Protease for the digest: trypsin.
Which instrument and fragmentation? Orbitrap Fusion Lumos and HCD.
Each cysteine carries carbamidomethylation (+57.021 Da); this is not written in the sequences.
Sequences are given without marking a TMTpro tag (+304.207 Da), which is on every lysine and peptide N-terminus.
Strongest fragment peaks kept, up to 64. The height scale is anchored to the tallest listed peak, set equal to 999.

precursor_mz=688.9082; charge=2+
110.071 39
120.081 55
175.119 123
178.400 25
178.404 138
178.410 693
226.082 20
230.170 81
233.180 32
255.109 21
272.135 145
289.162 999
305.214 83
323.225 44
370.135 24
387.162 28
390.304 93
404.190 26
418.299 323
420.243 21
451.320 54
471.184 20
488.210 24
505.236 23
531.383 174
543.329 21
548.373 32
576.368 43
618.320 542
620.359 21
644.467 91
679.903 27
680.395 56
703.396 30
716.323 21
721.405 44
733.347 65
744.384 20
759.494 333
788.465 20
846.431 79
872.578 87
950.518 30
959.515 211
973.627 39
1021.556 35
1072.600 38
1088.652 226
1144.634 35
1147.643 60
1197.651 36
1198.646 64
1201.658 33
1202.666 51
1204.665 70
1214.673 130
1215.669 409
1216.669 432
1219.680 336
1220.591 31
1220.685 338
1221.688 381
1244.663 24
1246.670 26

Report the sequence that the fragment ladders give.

Given a precursor m/z of 688.9082 and a charge of 2+, the neutral mass equals 1375.802 Da.

The y ions, taken from the C-terminus, build up from water plus a proton (19.018):
y1 175.119: +156.101 = R
y2 289.162: +114.043 = N
y3 404.190: +115.028 = D
y4 505.236: +101.046 = T
y5 618.320: +113.084 = L/I
y6 733.347: +115.027 = D
y7 846.431: +113.084 = L/I
y8 959.515: +113.084 = L/I
The whole peptide (MH+) lies 417.29 above the last y ion, matching L/I with the terminal +304.21

b ladder from the N-terminus, baseline proton = 1.007:
b1 418.299: +417.292 = L/I with the terminal +304.21
b2 531.383: +113.084 = L/I
b3 644.467: +113.084 = L/I
b4 759.494: +115.027 = D
b5 872.578: +113.084 = L/I
b6 973.627: +101.049 = T
b7 1088.652: +115.025 = D
What is left from the last b ion to MH+ less water: 270.15 = a gap (could be N + R, in either order)

The matched peptide reads ILLDLTDNR and has a calculated mass of 1375.800 Da. The mass differences alone cannot distinguish L from I.

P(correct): 0.99
Peak labels:
175.119,y1
289.162,y2
404.190,y3
505.236,y4
618.320,y5
733.347,y6
846.431,y7
959.515,y8
418.299,b1
531.383,b2
644.467,b3
759.494,b4
872.578,b5
973.627,b6
1088.652,b7
272.135,y2-NH3
387.162,y3-NH3
488.210,y4-NH3
716.323,y6-NH3
390.304,a1
679.903,p-H2O^2
680.395,p-NH3^2
305.214,whole tag